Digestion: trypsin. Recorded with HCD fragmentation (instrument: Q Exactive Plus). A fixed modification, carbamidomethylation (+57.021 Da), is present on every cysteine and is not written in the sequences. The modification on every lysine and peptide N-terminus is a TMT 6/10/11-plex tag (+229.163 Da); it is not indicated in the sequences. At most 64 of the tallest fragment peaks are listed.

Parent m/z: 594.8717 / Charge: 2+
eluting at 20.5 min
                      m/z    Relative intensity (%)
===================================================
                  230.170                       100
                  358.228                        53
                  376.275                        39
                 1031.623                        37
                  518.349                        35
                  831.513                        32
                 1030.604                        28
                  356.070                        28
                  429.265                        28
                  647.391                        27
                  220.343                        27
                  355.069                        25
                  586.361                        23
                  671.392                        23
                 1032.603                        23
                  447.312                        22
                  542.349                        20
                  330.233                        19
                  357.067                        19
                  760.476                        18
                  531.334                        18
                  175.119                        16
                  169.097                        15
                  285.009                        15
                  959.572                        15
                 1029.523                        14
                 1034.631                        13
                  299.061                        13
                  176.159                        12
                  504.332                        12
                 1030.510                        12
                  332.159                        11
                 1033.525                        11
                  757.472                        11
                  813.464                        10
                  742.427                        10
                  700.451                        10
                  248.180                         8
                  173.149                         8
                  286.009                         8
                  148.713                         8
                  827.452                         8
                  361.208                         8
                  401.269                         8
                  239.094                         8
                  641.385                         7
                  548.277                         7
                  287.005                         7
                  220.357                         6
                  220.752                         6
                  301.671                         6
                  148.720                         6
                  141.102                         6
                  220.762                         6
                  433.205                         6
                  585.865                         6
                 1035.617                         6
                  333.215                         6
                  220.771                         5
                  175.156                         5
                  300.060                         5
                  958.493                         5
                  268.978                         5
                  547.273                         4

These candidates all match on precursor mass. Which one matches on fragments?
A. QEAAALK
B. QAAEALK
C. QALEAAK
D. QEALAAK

Chosen: C (QALEAAK). Count the b and y ions that match: 4 for A, 6 for B, 12 for C and 8 for D.

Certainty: confident
Peak assignments:
- tag ion, 230.170
- a1, 330.233
- b1, 358.228
- y1, 376.275
- a2, 401.269
- b2, 429.265
- y2, 447.312
- y3, 518.349
- b3, 542.349
- p-H2O^2+, 585.865
- p-NH3^2+, 586.361
- y4, 647.391
- b4, 671.392
- b5, 742.427
- y5, 760.476
- b6, 813.464
- y6, 831.513